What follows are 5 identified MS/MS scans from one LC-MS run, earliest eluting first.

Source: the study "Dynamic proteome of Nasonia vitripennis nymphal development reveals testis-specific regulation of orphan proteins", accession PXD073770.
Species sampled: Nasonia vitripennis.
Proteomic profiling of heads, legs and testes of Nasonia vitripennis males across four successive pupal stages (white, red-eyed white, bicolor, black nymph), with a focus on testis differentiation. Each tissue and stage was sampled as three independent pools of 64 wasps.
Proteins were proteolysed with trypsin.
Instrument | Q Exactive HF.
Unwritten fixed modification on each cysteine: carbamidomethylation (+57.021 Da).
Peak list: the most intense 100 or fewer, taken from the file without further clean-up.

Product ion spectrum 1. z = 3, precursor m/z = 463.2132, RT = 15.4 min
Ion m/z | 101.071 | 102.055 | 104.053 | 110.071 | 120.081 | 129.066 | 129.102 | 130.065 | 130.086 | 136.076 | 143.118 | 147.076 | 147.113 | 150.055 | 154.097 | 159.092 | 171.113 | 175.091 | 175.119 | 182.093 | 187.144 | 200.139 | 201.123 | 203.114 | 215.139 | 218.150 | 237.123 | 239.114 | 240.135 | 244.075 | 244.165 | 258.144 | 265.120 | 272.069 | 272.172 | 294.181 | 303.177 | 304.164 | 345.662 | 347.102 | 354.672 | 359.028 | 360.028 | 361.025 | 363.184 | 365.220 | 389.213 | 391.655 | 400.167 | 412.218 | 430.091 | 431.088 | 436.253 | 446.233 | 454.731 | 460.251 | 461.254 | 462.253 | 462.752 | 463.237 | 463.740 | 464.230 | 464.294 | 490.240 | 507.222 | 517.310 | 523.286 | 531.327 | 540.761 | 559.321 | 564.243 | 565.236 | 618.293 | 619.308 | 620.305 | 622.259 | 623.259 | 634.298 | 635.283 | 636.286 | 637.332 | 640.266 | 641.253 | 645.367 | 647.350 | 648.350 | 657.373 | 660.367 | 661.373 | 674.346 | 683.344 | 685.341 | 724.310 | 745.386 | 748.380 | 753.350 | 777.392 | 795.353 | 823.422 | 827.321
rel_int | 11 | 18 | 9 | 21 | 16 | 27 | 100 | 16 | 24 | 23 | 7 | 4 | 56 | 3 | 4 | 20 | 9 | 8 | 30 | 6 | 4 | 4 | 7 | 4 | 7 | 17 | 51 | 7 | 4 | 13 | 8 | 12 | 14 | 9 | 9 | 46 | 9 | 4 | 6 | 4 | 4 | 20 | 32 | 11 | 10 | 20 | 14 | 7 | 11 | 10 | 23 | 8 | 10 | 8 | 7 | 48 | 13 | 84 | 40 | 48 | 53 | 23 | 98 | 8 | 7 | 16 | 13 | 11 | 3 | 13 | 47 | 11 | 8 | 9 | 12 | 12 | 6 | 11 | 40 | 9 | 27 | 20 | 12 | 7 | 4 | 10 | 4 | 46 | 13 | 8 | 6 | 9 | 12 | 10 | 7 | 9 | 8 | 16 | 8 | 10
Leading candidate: DGTHTQLAGCEAK
Estimated confidence: 0.99
Bond coverage: 6 of 12
Matched peaks: y1 +K at 147.113 | y2 +A at 218.150 | y4 +CE at 507.222 | y5 +G at 564.243 | y6 +A at 635.283 | b6 at 640.266 | b7 +L at 753.350 | y1-H2O at 129.102 | y1-NH3 at 130.086 | y2-H2O at 200.139 | y2-NH3 at 201.123 | b6-H2O at 622.259 | imm Q at 101.071 | imm E at 102.055 | imm H at 110.071 | b6-H2O isotope at 623.259 | y6 isotope at 636.286

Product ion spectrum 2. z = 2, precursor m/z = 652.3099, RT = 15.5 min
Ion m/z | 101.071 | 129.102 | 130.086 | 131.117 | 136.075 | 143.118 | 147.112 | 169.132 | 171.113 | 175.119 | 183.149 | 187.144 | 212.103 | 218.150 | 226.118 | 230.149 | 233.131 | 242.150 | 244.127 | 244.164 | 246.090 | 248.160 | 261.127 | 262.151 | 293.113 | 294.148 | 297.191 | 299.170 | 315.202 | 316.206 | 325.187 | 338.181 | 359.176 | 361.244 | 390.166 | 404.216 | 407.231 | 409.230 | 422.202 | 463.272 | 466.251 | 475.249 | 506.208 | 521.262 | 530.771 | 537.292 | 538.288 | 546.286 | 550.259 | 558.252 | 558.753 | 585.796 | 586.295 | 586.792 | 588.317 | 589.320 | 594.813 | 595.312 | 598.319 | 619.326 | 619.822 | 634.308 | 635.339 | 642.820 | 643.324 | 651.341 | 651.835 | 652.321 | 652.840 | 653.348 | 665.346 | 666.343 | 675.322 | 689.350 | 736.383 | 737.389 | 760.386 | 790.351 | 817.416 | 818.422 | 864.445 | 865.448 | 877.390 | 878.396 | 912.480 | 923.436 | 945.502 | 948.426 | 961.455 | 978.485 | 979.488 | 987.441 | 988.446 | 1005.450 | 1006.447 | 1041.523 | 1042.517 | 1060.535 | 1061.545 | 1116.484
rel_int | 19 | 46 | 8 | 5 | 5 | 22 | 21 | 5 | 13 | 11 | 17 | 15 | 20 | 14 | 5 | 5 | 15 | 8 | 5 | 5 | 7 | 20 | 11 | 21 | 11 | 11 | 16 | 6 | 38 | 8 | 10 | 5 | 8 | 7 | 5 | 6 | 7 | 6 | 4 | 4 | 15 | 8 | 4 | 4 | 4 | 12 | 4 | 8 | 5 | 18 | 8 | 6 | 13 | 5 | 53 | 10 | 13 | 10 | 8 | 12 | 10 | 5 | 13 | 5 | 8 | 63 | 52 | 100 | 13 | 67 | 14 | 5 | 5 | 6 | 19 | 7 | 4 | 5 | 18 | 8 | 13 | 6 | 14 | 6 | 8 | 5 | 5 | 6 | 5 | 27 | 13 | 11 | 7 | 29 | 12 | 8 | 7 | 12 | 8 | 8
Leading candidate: AVQGASDEAAADAK
Estimated confidence: 0.99
Bond coverage: 11 of 13
Matched peaks: y1 +K at 147.112 | y2 +A at 218.150 | y4 +AD at 404.216 | y5 +A at 475.249 | y6 +A at 546.286 | y7 +E at 675.322 | y8 +D at 790.351 | y9 +S at 877.390 | y10 +A at 948.426 | y11 +G at 1005.450 | b2 +AV at 171.113 | b3 +Q at 299.170 | y1-H2O at 129.102 | y1-NH3 at 130.086 | y11-H2O at 987.441 | y12-NH3 at 1116.484 | y12-H2O++ at 558.252 | b4-H2O at 338.181 | a2 at 143.118 | imm Q at 101.071 | y12-H2O++ isotope at 558.753 | y9 isotope at 878.396 | y11-H2O isotope at 988.446 | y11 isotope at 1006.447
Likely co-fragmented peptide: GGPINQAQAGPHR, 2+, precursor 651.84. Ions: y1 at 175.119 | b3 at 212.103 | b4 at 325.187 | y3 at 409.230 | y4 at 466.251 | y5 at 537.292 | y6 at 665.346 | y7 at 736.383 | y8 at 864.445 | y9 at 978.485

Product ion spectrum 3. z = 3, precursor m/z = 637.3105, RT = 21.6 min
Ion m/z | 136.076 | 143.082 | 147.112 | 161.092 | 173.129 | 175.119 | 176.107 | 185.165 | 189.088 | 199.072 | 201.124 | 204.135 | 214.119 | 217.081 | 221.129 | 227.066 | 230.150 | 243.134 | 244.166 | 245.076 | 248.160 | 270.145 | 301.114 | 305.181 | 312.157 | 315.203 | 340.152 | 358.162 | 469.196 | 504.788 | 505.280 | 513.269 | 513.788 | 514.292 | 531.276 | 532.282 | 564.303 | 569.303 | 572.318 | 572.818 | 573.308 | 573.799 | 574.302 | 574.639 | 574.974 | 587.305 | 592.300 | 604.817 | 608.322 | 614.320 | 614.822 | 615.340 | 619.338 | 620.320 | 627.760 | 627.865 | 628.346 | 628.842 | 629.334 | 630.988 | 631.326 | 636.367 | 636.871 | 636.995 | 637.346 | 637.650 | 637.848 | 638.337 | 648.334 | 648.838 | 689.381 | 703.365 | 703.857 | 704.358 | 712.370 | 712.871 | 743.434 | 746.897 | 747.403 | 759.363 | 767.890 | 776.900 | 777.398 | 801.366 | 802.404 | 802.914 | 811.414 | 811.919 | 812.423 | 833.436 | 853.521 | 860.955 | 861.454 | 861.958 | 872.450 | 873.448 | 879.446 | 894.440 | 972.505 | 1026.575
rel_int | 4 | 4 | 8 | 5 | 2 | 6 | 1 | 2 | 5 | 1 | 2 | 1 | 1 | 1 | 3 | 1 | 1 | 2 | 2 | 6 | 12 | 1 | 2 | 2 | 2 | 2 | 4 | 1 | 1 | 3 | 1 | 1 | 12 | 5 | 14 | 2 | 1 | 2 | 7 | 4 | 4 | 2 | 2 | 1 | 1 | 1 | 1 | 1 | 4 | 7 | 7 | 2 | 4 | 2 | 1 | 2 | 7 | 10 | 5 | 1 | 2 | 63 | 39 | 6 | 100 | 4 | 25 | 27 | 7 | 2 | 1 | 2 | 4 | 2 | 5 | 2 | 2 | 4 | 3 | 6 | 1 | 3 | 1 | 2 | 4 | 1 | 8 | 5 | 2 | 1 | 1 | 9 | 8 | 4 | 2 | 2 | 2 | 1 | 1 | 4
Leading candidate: EDLEQSANHNKIPADTK
Estimated confidence: 0.99
Bond coverage: 9 of 16
Matched peaks: y1 +K at 147.112 | y2 +T at 248.160 | y5 +PAD at 531.276 | y10++ at 569.303 | y11++ +A at 604.817 | y12++ +S at 648.334 | y13++ +Q at 712.370 | y14++ +E at 776.900 | y15++ +L at 833.436 | b2 +ED at 245.076 | b3 +L at 358.162 | y2-H2O at 230.150 | y5-H2O at 513.269 | y13-H2O++ at 703.365 | y13-NH3++ at 703.857 | y14-H2O++ at 767.890 | b2-H2O at 227.066 | b3-H2O at 340.152 | b4-H2O at 469.196 | a2 at 217.081 | y5 isotope at 532.282 | y12++ isotope at 648.838 | y13-NH3++ isotope at 704.358 | y13++ isotope at 712.871 | y14++ isotope at 777.398

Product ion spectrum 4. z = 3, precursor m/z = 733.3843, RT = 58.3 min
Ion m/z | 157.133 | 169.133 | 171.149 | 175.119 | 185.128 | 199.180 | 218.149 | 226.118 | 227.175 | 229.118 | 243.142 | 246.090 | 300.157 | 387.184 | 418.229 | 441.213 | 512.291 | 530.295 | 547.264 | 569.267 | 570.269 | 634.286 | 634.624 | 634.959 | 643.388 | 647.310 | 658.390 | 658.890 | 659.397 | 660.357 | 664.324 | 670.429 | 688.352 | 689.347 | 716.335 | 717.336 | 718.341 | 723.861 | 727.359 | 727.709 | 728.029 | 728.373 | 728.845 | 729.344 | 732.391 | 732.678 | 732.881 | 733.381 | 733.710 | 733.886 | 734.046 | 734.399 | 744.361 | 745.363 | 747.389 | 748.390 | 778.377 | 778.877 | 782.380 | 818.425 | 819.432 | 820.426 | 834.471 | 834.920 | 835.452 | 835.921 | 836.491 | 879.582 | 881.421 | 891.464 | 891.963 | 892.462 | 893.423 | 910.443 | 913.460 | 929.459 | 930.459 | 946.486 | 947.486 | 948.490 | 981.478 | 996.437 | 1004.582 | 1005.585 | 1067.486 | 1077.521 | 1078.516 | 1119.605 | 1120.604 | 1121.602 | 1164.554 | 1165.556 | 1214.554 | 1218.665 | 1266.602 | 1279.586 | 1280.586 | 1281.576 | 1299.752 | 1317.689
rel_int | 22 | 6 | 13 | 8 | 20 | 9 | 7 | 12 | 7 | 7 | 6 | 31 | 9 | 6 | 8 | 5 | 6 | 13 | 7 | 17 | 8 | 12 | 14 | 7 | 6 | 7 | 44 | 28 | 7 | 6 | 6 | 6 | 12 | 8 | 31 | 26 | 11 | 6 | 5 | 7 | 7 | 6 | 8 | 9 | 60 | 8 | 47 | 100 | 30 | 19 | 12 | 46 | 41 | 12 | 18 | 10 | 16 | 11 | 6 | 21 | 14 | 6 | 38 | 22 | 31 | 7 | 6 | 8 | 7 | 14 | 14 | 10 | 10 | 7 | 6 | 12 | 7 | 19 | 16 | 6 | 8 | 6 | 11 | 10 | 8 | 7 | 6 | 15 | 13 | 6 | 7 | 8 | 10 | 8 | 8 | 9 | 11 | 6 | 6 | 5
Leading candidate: SSNKLLVEIFADHPGQSGGGGK
Estimated confidence: 0.90
Bond coverage: 11 of 21
Matched peaks: y8 at 647.310 | y9 +P at 744.361 | y10 +H at 881.421 | y10++ at 441.213 | y11 +D at 996.437 | y12 +A at 1067.486 | y13 +F at 1214.554 | y14++ +I at 664.324 | y15++ +E at 728.845 | y16++ +V at 778.377 | y17++ +L at 834.920 | y18++ +L at 891.464 | b5 at 530.295 | b12 at 1317.689 | b5-H2O at 512.291 | precursor-NH3+++ at 727.709 | precursor+++ at 733.381 | y15++ isotope at 729.344 | precursor+++ isotope at 733.710 | precursor+++ 2nd isotope at 734.046 | y9 isotope at 745.363 | y16++ isotope at 778.877 | y18++ isotope at 891.963 | y18++ 2nd isotope at 892.462
Likely co-fragmented peptide: ALDSMQASLEAEAK, 2+, precursor 732.35. Ions: b2 at 185.128 | y2 at 218.149 | b3 at 300.157 | b4 at 387.184 | y4 at 418.229 | y6 at 660.357 | y7 at 747.389 | y8 at 818.425 | y9 at 946.486 | y10 at 1077.521 | y11 at 1164.554 | y12 at 1279.586

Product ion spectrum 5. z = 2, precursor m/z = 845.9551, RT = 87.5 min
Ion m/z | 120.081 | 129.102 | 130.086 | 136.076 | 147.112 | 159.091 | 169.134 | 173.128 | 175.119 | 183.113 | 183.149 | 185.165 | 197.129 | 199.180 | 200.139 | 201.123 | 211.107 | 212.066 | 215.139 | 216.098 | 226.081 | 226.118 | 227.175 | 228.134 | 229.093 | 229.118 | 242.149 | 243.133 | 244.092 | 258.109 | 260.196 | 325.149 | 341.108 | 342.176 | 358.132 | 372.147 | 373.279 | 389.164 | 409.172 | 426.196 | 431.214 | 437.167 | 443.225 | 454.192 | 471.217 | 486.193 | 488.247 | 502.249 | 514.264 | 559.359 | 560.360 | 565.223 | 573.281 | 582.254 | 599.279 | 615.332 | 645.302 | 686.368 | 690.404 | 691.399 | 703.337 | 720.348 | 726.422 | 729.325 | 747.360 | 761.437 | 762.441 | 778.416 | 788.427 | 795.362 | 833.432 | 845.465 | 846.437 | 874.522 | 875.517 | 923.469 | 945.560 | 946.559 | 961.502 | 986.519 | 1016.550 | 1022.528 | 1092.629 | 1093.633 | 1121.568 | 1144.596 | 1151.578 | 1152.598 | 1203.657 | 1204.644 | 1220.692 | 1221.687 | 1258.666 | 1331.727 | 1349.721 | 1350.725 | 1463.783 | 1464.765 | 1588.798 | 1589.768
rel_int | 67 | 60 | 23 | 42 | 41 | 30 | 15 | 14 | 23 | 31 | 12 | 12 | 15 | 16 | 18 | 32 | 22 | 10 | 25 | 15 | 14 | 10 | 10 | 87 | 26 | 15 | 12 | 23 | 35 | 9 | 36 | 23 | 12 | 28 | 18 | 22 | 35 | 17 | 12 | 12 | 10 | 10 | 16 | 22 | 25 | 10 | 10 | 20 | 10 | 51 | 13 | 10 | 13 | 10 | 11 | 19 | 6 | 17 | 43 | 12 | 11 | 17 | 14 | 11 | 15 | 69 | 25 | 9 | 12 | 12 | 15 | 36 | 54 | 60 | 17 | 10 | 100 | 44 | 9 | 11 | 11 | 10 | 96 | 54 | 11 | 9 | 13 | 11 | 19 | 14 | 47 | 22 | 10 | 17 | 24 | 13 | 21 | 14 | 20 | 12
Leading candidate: LNNEQFALAMWLIK
Estimated confidence: 0.99
Bond coverage: 12 of 13
Matched peaks: y1 +K at 147.112 | y2 +I at 260.196 | y3 +L at 373.279 | y4 +W at 559.359 | y5 +M at 690.404 | y6 +A at 761.437 | y7 +L at 874.522 | y8 +A at 945.560 | y9 +F at 1092.629 | y10 +Q at 1220.692 | y11 +E at 1349.721 | y12 +N at 1463.783 | b2 +LN at 228.134 | b3 +N at 342.176 | b4 +E at 471.217 | b5 +Q at 599.279 | y1-H2O at 129.102 | y1-NH3 at 130.086 | y10-NH3 at 1203.657 | y11-H2O at 1331.727 | b2-NH3 at 211.107 | b3-NH3 at 325.149 | b4-NH3 at 454.192 | b5-NH3 at 582.254 | b6-NH3 at 729.325 | a2 at 200.139 | a4 at 443.225 | LI-CO internal at 199.180 | NE-CO internal at 216.098 | NE-H2O internal at 226.081 | LI internal at 227.175 | NN internal at 229.093 | NE internal at 244.092 | EQ internal at 258.109 | AMW internal at 389.164 | NNEQ internal at 486.193 | LAMW internal at 502.249 | imm F at 120.081 | imm W at 159.091 | y4 isotope at 560.360 | y6 isotope at 762.441 | y7 isotope at 875.517 | y8 isotope at 946.559 | y9 isotope at 1093.633 | y10 isotope at 1221.687 | y11 isotope at 1350.725